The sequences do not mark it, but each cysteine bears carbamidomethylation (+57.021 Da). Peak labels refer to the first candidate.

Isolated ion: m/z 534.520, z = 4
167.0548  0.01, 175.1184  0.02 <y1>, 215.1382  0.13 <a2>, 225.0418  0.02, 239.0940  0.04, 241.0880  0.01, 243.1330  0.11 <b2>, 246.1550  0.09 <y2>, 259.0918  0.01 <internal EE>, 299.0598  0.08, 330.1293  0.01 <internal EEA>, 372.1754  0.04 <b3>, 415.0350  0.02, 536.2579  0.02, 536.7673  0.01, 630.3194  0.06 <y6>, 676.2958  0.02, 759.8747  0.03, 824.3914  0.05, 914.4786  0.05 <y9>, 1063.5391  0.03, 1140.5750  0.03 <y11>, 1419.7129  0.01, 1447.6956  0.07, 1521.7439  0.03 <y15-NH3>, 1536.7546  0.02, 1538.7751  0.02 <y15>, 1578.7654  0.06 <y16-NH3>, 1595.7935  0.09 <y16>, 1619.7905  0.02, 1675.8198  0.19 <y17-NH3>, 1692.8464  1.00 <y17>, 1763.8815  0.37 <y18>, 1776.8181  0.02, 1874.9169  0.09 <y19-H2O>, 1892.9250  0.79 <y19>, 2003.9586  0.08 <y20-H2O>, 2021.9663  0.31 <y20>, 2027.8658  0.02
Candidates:
1. LEEAPGGQGRPEAGRPASEAR (99%)
Mods: none
Chemical formula: C87H143N31O32
Matched intensity: 88%
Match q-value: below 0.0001
Protein: Membrane-associated guanylate kinase, WW and PDZ domain-containing protein 2 (MAGI2, Q86UL8)
Location: 1328-1348
Neutral mass: 2134.051 Da

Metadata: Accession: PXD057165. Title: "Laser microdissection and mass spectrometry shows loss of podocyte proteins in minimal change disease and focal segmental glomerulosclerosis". Species sampled: Homo sapiens. Conditions of this sample: material: kidney glomeruli (laser-microdissected, FFPE biopsy); clinical group: control (time zero kidney transplant). The peptides come from proteins digested with trypsin. Data were collected on Q Exactive.